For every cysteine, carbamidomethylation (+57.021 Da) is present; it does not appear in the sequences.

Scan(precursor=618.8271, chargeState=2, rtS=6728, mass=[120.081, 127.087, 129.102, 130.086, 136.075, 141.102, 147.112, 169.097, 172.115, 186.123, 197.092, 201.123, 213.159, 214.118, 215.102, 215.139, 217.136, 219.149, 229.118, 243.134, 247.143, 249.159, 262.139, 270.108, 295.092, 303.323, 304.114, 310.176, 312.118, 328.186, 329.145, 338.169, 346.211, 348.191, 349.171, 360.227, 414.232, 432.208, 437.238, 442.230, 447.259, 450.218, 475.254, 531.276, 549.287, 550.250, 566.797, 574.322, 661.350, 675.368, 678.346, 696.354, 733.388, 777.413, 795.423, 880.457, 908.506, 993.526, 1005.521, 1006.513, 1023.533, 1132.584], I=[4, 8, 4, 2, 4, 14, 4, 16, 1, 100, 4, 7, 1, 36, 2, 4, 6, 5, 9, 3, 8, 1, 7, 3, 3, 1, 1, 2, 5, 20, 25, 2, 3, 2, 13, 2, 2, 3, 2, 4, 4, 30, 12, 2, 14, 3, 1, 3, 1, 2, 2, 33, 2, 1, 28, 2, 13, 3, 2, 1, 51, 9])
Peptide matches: not identified
Precursor neutral mass: 1235.640 Da

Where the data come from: Sample details: organism: microbial mat metagenome (Epsilon- and Gammaproteobacteria); material: filamentous microbial biofilm; setting: shallow-water marine gas vent, about 3 m depth; extract: total protein, Laemmli buffer and urea, in-gel trypsin digest; method: label-free nanoLC-MS/MS, C18, Q Exactive HF, data-dependent acquisition. Cleavage enzyme: trypsin.